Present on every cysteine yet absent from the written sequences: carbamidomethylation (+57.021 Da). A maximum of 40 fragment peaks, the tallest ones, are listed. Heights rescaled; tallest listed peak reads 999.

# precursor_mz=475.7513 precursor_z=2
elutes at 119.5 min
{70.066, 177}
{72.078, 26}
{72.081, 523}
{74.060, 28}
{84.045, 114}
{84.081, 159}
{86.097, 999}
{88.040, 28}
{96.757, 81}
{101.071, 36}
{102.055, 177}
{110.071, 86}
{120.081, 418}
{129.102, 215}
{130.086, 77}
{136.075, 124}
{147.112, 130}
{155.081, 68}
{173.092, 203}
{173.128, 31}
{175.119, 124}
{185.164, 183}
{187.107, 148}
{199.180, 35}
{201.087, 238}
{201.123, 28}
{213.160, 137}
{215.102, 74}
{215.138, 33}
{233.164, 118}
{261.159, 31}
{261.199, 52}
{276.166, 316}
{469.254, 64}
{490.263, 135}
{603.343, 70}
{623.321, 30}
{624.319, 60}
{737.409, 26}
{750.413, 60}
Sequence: AEFIVDTR
Estimated probability: 99%
Modifications: none; Molecular formula: C42H67N11O14; Mass error: +1.2 ppm; Matched intensity: 73%; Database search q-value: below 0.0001; Source protein: Calponin-homology (CH) domain-containing protein (TRIADDRAFT_62084, B3SCS9); Location: 317-324; Order not fixed by the main ion series: A1-E2, V5-D6
Explained peaks:
175.119 → y1
276.166 → y2
490.263 → y4
603.343 → y5
750.413 → y6
201.087 → b2
173.092 → a2
185.164 → internal-IV-CO
187.107 → internal-VD-CO
213.160 → internal-IV
215.102 → internal-VD
233.164 → internal-FI-CO
261.159 → internal-FI
72.081 → immonium V
74.060 → immonium T
84.045 → immonium E-H2O
86.097 → immonium L/I
88.040 → immonium D
102.055 → immonium E
120.081 → immonium F

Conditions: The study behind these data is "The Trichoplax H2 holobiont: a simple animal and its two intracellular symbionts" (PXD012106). The material is from Trichoplax sp. H2. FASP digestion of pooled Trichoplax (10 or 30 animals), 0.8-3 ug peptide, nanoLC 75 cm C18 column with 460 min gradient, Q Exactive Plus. Sample details: material: whole animals. Proteolysis: trypsin. MS2 fragmentation method: HCD.